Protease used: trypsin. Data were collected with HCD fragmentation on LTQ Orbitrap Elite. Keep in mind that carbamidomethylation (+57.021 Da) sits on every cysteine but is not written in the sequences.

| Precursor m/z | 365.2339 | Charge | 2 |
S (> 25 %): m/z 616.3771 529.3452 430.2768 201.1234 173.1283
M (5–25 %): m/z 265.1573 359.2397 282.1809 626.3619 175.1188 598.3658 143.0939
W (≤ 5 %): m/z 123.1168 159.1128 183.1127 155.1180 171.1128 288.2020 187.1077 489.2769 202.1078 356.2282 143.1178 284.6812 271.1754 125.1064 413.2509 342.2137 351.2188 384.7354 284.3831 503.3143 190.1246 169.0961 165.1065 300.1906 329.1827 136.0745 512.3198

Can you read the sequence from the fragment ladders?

The neutral mass is 728.453 Da for the 2+ precursor at m/z 365.2339.

The y series is read from the C-terminus and starts from water plus a proton (19.018):
y1 175.1188: +156.1010 = R
y2 288.2020: +113.0832 = L/I
y3 359.2397: +71.0377 = A
y4 430.2768: +71.0371 = A
y5 529.3452: +99.0684 = V
y6 616.3771: +87.0319 = S
The last y ion falls 113.08 short of MH+, which corresponds to L/I

b ions read from the N-terminal end; the starting point is a proton (1.007):
b2 201.1234: +200.1161 = perhaps L/I + S, or T + V (order unknown)
b3 300.1906: +99.0672 = V

The peptide comes out as LSVAALR, calculated mass 728.454 Da. Caveat: nothing in these steps tells L from I.

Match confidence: near certain, 99%
Matched peaks: int(VA-28) (143.1178); int(SV-28) (159.1128); int(SV-18) (169.0961); int(VA) (171.1128); a2 (173.1283); y1 (175.1188); b2-18 (183.1127); int(SV) (187.1077); b2 (201.1234); y2-17 (271.1754); b3-18 (282.1809); y2 (288.2020); b3 (300.1906); int(SVAA) (329.1827); y3-17 (342.2137); precursor-18^2 (356.2282); y3 (359.2397); y4-17 (413.2509); y4 (430.2768); y5-17 (512.3198); y5 (529.3452); y6-18 (598.3658); y6 (616.3771)